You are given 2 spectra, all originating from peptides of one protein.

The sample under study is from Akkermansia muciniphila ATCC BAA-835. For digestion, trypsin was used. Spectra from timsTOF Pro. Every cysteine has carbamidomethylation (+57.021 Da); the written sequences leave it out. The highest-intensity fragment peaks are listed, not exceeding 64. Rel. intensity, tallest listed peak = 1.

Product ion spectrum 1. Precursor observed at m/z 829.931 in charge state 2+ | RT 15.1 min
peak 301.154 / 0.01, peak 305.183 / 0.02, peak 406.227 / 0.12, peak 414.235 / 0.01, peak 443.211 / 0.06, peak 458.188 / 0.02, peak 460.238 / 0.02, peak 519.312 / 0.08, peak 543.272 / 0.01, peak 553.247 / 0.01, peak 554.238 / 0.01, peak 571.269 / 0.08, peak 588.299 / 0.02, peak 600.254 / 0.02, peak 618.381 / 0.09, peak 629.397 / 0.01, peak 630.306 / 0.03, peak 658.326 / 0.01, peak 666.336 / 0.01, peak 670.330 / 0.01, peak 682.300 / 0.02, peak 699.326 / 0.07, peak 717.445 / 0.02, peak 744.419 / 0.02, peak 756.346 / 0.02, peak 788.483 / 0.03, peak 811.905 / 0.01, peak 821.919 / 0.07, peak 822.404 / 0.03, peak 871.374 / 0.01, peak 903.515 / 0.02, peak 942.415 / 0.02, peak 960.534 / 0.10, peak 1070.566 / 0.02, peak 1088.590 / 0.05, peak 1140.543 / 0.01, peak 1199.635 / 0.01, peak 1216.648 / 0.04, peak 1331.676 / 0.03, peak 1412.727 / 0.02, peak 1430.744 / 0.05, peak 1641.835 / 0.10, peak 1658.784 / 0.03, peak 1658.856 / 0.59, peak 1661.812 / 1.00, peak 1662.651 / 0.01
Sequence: LDVDQQGDAVVITTGK
Chance of being right: 99%
Interpreted peaks:
peak 301.154 / 0.01 (?), peak 305.183 / 0.02 (y3), peak 406.227 / 0.12 (y4), peak 414.235 / 0.01 (?), peak 443.211 / 0.06 (b4), peak 458.188 / 0.02 (internal DVDQ), peak 460.238 / 0.02 (?), peak 519.312 / 0.08 (y5), peak 543.272 / 0.01 (a5), peak 553.247 / 0.01 (?), peak 554.238 / 0.01 (b5-NH3), peak 571.269 / 0.08 (b5), peak 588.299 / 0.02 (?), peak 600.254 / 0.02 (?), peak 618.381 / 0.09 (y6), peak 629.397 / 0.01 (?), peak 630.306 / 0.03 (?), peak 658.326 / 0.01 (?), peak 666.336 / 0.01 (y13++), peak 670.330 / 0.01 (?), peak 682.300 / 0.02 (b6-NH3), peak 699.326 / 0.07 (b6), peak 717.445 / 0.02 (y7), peak 744.419 / 0.02 (?), peak 756.346 / 0.02 (b7), peak 788.483 / 0.03 (y8), peak 811.905 / 0.01 (?), peak 821.919 / 0.07 (?), peak 822.404 / 0.03 (?), peak 871.374 / 0.01 (b8), peak 903.515 / 0.02 (y9), peak 942.415 / 0.02 (b9), peak 960.534 / 0.10 (y10), peak 1070.566 / 0.02 (y11-H2O), peak 1088.590 / 0.05 (y11), peak 1140.543 / 0.01 (b11), peak 1199.635 / 0.01 (y12-NH3), peak 1216.648 / 0.04 (y12), peak 1331.676 / 0.03 (y13), peak 1412.727 / 0.02 (y14-H2O), peak 1430.744 / 0.05 (y14), peak 1641.835 / 0.10 (?), peak 1658.784 / 0.03 (?), peak 1658.856 / 0.59 (prec), peak 1661.812 / 1.00 (?), peak 1662.651 / 0.01 (?)

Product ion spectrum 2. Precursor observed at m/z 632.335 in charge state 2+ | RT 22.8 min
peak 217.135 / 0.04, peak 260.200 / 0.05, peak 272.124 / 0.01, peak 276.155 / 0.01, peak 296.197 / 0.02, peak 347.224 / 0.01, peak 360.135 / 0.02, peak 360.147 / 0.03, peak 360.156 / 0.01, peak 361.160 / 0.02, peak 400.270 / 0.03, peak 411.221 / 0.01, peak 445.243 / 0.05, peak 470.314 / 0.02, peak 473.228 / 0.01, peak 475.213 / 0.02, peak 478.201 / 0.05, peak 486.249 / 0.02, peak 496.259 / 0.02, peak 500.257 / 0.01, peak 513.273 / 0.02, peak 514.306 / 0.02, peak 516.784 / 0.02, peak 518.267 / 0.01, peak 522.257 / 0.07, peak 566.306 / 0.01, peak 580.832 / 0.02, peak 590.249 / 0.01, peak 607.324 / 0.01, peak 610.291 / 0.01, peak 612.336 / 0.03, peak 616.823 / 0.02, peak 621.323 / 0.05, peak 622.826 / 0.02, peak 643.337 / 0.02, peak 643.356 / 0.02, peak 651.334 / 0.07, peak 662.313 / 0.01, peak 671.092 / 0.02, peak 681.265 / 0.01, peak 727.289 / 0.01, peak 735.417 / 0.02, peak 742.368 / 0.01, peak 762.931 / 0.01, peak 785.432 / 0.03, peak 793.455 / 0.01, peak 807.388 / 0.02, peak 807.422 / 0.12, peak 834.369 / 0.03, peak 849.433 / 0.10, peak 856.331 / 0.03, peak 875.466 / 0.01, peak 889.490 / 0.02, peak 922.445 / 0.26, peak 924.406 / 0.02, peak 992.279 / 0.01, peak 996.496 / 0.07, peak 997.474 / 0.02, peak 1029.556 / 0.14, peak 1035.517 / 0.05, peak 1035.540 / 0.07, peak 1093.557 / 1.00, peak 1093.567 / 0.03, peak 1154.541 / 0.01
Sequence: AVPFDLVM[Oxidation]DLK
Chance of being right: 99%
Interpreted peaks:
peak 217.135 / 0.04 (?), peak 260.200 / 0.05 (y2), peak 272.124 / 0.01 (?), peak 276.155 / 0.01 (?), peak 296.197 / 0.02 (?), peak 347.224 / 0.01 (?), peak 360.135 / 0.02 (?), peak 360.147 / 0.03 (?), peak 360.156 / 0.01 (?), peak 361.160 / 0.02 (?), peak 400.270 / 0.03 (?), peak 411.221 / 0.01 (?), peak 445.243 / 0.05 (?), peak 470.314 / 0.02 (?), peak 473.228 / 0.01 (?), peak 475.213 / 0.02 (?), peak 478.201 / 0.05 (?), peak 486.249 / 0.02 (?), peak 496.259 / 0.02 (?), peak 500.257 / 0.01 (?), peak 513.273 / 0.02 (?), peak 514.306 / 0.02 (?), peak 516.784 / 0.02 (?), peak 518.267 / 0.01 (?), peak 522.257 / 0.07 (y4), peak 566.306 / 0.01 (?), peak 580.832 / 0.02 (?), peak 590.249 / 0.01 (?), peak 607.324 / 0.01 (?), peak 610.291 / 0.01 (?), peak 612.336 / 0.03 (?), peak 616.823 / 0.02 (?), peak 621.323 / 0.05 (y5), peak 622.826 / 0.02 (?), peak 643.337 / 0.02 (b6), peak 643.356 / 0.02 (?), peak 651.334 / 0.07 (?), peak 662.313 / 0.01 (?), peak 671.092 / 0.02 (?), peak 681.265 / 0.01 (?), peak 727.289 / 0.01 (?), peak 735.417 / 0.02 (?), peak 742.368 / 0.01 (?), peak 762.931 / 0.01 (?), peak 785.432 / 0.03 (y7-CH4SO), peak 793.455 / 0.01 (?), peak 807.388 / 0.02 (?), peak 807.422 / 0.12 (?), peak 834.369 / 0.03 (?), peak 849.433 / 0.10 (y7), peak 856.331 / 0.03 (?), peak 875.466 / 0.01 (?), peak 889.490 / 0.02 (?), peak 922.445 / 0.26 (?), peak 924.406 / 0.02 (?), peak 992.279 / 0.01 (?), peak 996.496 / 0.07 (y8), peak 997.474 / 0.02 (?), peak 1029.556 / 0.14 (y9-CH4SO), peak 1035.517 / 0.05 (?), peak 1035.540 / 0.07 (?), peak 1093.557 / 1.00 (y9), peak 1093.567 / 0.03 (?), peak 1154.541 / 0.01 (?)

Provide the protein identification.
Glycoside hydrolase family 31 (Amuc_1008, B2UQU9).

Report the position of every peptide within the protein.
LDVDQQGDAVVITTGK (109-124), AVPFDLVMDLK (986-996).

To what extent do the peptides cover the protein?
Out of 1311 residues, 27; that is 2%.